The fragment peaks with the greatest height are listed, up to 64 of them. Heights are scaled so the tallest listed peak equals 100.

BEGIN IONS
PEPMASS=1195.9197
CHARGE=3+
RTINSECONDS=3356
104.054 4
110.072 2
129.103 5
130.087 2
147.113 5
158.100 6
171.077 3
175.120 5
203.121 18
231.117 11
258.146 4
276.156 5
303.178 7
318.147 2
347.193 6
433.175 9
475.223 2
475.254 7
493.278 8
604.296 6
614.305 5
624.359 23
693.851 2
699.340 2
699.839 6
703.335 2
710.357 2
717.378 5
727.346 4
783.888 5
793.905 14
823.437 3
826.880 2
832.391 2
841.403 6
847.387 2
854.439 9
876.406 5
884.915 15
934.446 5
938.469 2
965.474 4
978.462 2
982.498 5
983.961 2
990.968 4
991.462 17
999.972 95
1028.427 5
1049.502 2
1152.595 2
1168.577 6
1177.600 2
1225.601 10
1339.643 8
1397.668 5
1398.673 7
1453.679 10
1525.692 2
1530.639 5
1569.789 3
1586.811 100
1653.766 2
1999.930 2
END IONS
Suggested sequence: RLSNRPAFMPSEGKM(ox)VSDINNGWQHLEQAEK
Chance of being right: 75%
Lower-ranked matches: RLSNRPAFM(ox)PSEGKMVSDINNGWQHLEQAEK 25%
Measured neutral mass: 3584.737 Da
Explained peaks, taking the likeliest candidate:
ion	m/z
y15 2+	884.915
y12	1453.679
y10	1225.601
y7	854.439
y11	1339.643
y4	475.254
y5	604.296
y14 2+	841.403
y3	347.193
y9	1168.577
y13 2+	783.888
y2	276.156
y16 2+	934.446
y6	717.378
y15-NH3 2+	876.406
y1-H2O	129.103
y1	147.113
y8	982.498
y12 2+	727.346
y2-H2O	258.146
y8-NH3	965.474
immonium M	104.054
y14-H2O 2+	832.391
b12 2+	693.851
immonium H	110.072
y1-NH3	130.087

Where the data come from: The sample analysed here came from Homo sapiens. Recorded for this sample: material: kidney tissue; method: LC-MS/MS, Q Exactive HF. Peptide fragmentation: HCD.